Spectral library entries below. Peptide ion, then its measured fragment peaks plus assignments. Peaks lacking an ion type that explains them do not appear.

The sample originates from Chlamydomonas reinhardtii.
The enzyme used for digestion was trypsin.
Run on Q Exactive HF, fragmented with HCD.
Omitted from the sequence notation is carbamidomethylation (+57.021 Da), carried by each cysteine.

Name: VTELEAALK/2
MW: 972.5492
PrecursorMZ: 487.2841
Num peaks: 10
129.103 54 y1-H2O
130.086 25 y1-NH3
147.113 47 y1
173.128 100 a2
183.113 31 b2-H2O
201.124 66 b2
260.197 48 y2
644.402 33 y6
773.436 42 y7
874.489 32 y8
Estimated probability: 0.99